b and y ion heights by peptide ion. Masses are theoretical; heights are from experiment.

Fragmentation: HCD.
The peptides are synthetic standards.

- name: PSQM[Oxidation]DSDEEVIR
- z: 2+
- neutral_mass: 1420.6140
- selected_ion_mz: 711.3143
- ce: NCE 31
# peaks
x:175.119 i:31 label:y1, x:185.092 i:20 label:b2, x:288.203 i:21 label:y2, x:313.151 i:18 label:b3
x:387.271 i:21 label:y3, x:460.186 i:11 label:b4, x:516.314 i:24 label:y4, x:555.243 i:9 label:y9^2
x:575.213 i:16 label:b5, x:619.272 i:16 label:y10^2, x:645.357 i:43 label:y5, x:662.788 i:14 label:y11^2
x:760.384 i:32 label:y6, x:777.272 i:9 label:b7, x:847.416 i:78 label:y7, x:906.315 i:2 label:b8
x:962.443 i:100 label:y8, x:1035.357 i:6 label:b9, x:1109.478 i:63 label:y9, x:1134.426 i:5 label:b10
x:1237.536 i:13 label:y10, x:1247.510 i:2 label:b11, x:1324.568 i:33 label:y11

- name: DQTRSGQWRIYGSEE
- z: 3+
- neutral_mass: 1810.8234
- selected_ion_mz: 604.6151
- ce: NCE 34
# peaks
x:148.060 i:100 label:y1, x:244.093 i:14 label:b2, x:277.103 i:4 label:y2, x:364.135 i:2 label:y3
x:501.242 i:5 label:b4, x:558.271 i:23 label:b9^2, x:614.813 i:8 label:b10^2, x:645.295 i:2 label:b6
x:696.344 i:15 label:b11^2, x:724.855 i:29 label:b12^2, x:734.352 i:3 label:y12^2, x:768.371 i:43 label:b13^2
x:773.354 i:5 label:b7, x:784.876 i:11 label:y13^2, x:832.892 i:53 label:b14^2, x:959.433 i:2 label:b8

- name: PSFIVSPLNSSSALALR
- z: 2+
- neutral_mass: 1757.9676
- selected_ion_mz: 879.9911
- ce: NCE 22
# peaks
x:175.119 i:8 label:y1, x:185.092 i:5 label:b2, x:288.203 i:5 label:y2, x:332.160 i:34 label:b3
x:359.240 i:7 label:y3, x:445.245 i:65 label:b4, x:472.324 i:3 label:y4, x:544.313 i:79 label:b5
x:564.822 i:2 label:y11^2, x:608.338 i:2 label:y12^2, x:630.393 i:3 label:y6, x:631.345 i:63 label:b6
x:717.425 i:5 label:y7, x:728.398 i:3 label:b7, x:787.949 i:7 label:y15^2, x:804.457 i:8 label:y8
x:918.500 i:6 label:y9, x:955.525 i:6 label:b9, x:1031.584 i:4 label:y10, x:1042.557 i:5 label:b10
x:1128.637 i:95 label:y11, x:1215.669 i:100 label:y12, x:1314.738 i:45 label:y13, x:1400.742 i:4 label:b14
x:1427.822 i:7 label:y14

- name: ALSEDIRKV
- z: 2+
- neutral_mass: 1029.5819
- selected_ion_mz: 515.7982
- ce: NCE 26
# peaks
x:118.086 i:1 label:y1, x:185.128 i:37 label:b2, x:246.181 i:2 label:y2, x:272.160 i:8 label:b3
x:315.700 i:1 label:y5^2, x:380.222 i:2 label:y6^2, x:401.203 i:1 label:b4, x:402.282 i:5 label:y3
x:423.738 i:81 label:y7^2, x:457.259 i:3 label:b8^2, x:480.280 i:27 label:y8^2, x:515.366 i:20 label:y4
x:630.393 i:18 label:y5, x:759.436 i:15 label:y6, x:785.415 i:3 label:b7, x:846.468 i:100 label:y7
x:913.510 i:1 label:b8, x:959.552 i:1 label:y8

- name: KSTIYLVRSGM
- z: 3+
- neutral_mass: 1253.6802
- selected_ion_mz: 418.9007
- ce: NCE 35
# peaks
x:150.058 i:16 label:y1, x:159.095 i:1 label:b3^2, x:207.080 i:3 label:y2, x:216.134 i:8 label:b2
x:275.144 i:1 label:y5^2, x:294.112 i:4 label:y3, x:317.182 i:7 label:b3, x:331.686 i:2 label:y6^2
x:430.266 i:32 label:b4, x:450.213 i:28 label:y4, x:481.295 i:1 label:b8^2, x:520.284 i:2 label:y9^2
x:549.281 i:100 label:y5, x:593.329 i:15 label:b5, x:662.365 i:58 label:y6, x:706.413 i:3 label:b6
x:825.429 i:8 label:y7

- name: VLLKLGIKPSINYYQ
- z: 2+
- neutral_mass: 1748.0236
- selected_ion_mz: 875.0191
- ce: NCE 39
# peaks
x:147.076 i:86 label:y1, x:213.160 i:100 label:b2, x:310.140 i:36 label:y2, x:326.244 i:15 label:b3
x:454.339 i:7 label:b4, x:563.301 i:2 label:y9^2, x:567.423 i:18 label:b5, x:624.444 i:13 label:b6
x:737.528 i:9 label:b7, x:865.623 i:2 label:b8, x:884.415 i:5 label:y7, x:1012.510 i:3 label:y8
x:1125.594 i:6 label:y9, x:1276.835 i:3 label:b12, x:1295.699 i:1 label:y11